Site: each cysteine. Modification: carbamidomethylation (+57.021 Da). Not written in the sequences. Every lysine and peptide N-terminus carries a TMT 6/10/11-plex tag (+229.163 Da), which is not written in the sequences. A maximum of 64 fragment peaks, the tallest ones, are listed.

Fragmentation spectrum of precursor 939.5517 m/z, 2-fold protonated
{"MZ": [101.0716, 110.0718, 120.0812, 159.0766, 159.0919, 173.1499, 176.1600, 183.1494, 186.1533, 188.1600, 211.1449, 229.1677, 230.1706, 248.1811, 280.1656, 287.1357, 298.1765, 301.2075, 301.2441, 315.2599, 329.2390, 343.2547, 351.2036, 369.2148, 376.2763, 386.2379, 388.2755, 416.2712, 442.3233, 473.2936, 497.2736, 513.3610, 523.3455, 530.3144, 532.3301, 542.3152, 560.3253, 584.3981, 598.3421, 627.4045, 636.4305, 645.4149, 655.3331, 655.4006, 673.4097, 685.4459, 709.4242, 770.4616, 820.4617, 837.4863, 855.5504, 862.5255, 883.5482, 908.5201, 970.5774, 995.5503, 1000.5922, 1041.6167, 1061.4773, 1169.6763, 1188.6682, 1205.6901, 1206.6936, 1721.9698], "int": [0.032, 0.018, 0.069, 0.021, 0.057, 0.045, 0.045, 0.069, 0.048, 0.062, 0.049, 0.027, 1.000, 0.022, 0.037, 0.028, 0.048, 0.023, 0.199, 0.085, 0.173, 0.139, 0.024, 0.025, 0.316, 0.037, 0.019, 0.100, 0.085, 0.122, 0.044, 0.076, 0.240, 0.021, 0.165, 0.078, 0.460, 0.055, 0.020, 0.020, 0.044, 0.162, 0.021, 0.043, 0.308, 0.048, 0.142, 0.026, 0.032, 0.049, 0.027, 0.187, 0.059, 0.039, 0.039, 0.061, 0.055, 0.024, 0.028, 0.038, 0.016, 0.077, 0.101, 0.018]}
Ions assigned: y1+ +K (376.28), y2+ +F (523.35), y3+ +W (709.42), y4+ +Q (837.49), y5+ +A (908.52), y6+ +S (995.55), y8+ +PI (1205.69), b1+ +V (329.24), b2+ +S (416.27), b3+ +G (473.29), b4+ +S (560.33), b5+ +L (673.41), b6+ +P (770.46), b7+ +I (883.55), b8+ +S (970.58), b9+ +A (1041.62), b10+ +Q (1169.68), y4-NH3+ (820.46), y8-NH3+ (1188.67), b4-H2O+ (542.32), b5-H2O+ (655.40), a1+ (301.24), a2+ (388.28), a4+ (532.33), a5+ (645.41), a7+ (855.55), int. SA (159.08), int. LP-CO (183.15), int. LP (211.14), int. SLP-H2O (280.17), int. SAQ (287.14), int. SLP (298.18), int. PISA (369.21), int. PISAQ (497.27), imm. Q (101.07), imm. F (120.08), imm. W (159.09), intact tag (230.17), y8+ isotope (1206.69)
Candidate: VSGSLPISAQWFK, confident, 99%
PTMs: only the fixed ones
Intensity explained: 79%
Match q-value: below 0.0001
Protein: Titin (Ttn, A2ASS6)

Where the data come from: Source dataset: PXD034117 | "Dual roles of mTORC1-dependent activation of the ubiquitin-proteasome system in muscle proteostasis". The sample material stems from Mus musculus. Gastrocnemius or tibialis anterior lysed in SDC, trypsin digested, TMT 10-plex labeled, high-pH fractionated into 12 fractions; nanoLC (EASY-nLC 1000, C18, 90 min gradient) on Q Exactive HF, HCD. Sample conditions: material: skeletal muscle. enzyme=trypsin. The mass spectrometer used for acquisition was Q Exactive HF.